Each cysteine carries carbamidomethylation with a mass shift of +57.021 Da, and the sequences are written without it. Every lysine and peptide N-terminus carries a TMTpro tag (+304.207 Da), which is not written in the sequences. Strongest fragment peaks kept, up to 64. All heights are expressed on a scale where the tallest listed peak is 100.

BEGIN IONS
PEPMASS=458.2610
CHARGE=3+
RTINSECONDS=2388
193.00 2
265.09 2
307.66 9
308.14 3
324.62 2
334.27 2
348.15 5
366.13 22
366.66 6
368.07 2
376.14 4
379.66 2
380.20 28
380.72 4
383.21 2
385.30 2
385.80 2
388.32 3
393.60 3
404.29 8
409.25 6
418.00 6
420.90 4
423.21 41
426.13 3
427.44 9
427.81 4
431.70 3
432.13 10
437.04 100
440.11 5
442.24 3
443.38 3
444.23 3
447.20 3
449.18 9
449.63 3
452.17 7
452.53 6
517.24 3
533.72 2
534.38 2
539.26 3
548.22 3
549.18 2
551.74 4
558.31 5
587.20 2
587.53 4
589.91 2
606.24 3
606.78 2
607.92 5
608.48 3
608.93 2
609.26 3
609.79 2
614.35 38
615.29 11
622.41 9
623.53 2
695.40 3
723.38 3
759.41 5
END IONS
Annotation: y6++ = 307.66 | b4++ = 380.20 | y4 = 404.29 | y5 = 517.24 | y6 = 614.35 | y6 M+1 = 615.29 | b3 = 622.41 | b3 M+1 = 623.53 | b4 = 759.41
Assignment: AM(+15.99)VHPIAGTR, 99%
Elemental formula: C53[13C]7H102N16[15N]2O16S
Mass error: -0.4 ppm
Bond coverage: 4 of 9
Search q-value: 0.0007
Protein match: Anthranilate synthase component 1 (trpE, A0A291Q6D3)
Order taken from the database: A1-V3, A7-R10

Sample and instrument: Organism(s): Streptomyces formicae. Conditions of this sample: material: whole-cell biomass; medium: SFM agar; time: 5 days growth. Peptides were generated by digestion with trypsin. Acquisition details: instrument Orbitrap Eclipse, fragmentation CID. Fragment m/z values are accurate only to about 0.5.